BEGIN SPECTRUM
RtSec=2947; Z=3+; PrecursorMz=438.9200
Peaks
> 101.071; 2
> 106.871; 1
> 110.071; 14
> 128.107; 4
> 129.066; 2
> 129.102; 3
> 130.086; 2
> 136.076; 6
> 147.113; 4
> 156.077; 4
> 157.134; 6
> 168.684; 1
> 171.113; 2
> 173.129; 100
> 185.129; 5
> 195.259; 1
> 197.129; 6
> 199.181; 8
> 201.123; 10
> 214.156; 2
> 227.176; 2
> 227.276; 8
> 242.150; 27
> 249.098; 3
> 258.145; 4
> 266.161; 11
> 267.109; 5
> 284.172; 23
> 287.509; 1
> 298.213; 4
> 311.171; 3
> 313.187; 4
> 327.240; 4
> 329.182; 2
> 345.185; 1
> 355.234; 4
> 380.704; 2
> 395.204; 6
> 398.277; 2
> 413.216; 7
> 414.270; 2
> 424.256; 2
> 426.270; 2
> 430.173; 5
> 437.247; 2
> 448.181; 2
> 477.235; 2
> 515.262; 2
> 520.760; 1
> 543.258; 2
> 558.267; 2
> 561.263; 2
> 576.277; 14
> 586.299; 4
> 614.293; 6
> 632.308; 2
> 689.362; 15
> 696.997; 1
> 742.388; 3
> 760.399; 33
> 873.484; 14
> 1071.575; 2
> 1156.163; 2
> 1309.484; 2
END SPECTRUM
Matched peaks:
173.129	a2
760.399	y6
242.150	internal LGA
284.172	y2
689.362	y5
873.484	y7
576.277	y4
110.071	immonium H
266.161	y2-H2O
201.123	b2
199.181	internal LI-CO
413.216	y3
157.134	internal AL-CO
395.204	y3-H2O
136.076	immonium Y
430.173	internal YEH
185.129	internal AL
267.109	internal EH
298.213	internal ALI
147.113	y1
258.145	b3
355.234	internal LGAL
249.098	internal EH-H2O
311.171	b4-H2O
129.102	y1-H2O
742.388	y6-H2O
101.071	internal GA-CO
543.258	internal LYEH
437.247	y7 2+
129.066	internal GA
380.704	y6 2+
329.182	b4
130.086	y1-NH3
424.256	b5-H2O
558.267	y4-H2O
477.235	internal ALYE
227.176	internal LI
171.113	internal LG
345.185	y5 2+
Ranking:
* SLGALIALYEHK	99%
Chemical formula: C61H99N15O17 | Theoretical neutral mass: 1313.7343 Da | Error: +2.9 ppm | Bond coverage: 10 of 11 | Observed mass: 1313.738 Da | Peptide ends: one end was not made by the enzyme | Residues the ladder does not order: S1-L2

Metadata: The proteins underwent trypsin digestion. Fragmentation | HCD.